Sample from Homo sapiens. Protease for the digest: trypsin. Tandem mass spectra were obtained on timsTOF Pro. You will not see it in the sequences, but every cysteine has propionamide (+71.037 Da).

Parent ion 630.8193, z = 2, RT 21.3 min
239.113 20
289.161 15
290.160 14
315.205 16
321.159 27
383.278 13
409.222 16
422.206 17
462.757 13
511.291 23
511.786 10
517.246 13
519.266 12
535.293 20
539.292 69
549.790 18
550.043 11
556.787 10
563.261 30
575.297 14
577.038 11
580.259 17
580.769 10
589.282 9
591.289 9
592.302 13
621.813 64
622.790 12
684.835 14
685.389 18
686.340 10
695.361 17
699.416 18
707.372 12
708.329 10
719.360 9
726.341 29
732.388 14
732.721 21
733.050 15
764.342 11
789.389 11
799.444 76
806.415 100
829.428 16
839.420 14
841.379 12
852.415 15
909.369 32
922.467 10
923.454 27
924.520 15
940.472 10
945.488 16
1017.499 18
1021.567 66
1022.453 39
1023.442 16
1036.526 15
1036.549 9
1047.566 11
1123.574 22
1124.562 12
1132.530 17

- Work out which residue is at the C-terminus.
  Lysine, K.

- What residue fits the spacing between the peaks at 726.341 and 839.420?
  The step is 113.079; leucine or isoleucine (L/I) has residue mass 113.084 and matches it.

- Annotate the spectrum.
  {"y(2)": 321.159, "b(4)": 409.222, "y(3)": 422.206, "y(4)": 535.293, "prec-H2O(2+)": 621.813, "b(7)-H2O": 708.329, "b(7)": 726.341, "b(8)": 839.420, "y(7)": 852.415, "b(9)-H2O": 922.467, "y(8)": 923.454, "b(9)": 940.472, "y(9)": 1036.526, "y(10)": 1123.574}

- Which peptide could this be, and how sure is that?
  HSLASTELTCK
ID confidence: very high, 99%
Lower-ranked matches: none

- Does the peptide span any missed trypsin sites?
  Count: 0.

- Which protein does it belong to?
  Netrin receptor UNC5B (UNC5B, Q8IZJ1), residues 799 to 809.

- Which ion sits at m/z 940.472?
  The peak at m/z 940.472 is the ion b(9), which here means the first 9 residues (HSLASTELT), charge 1+.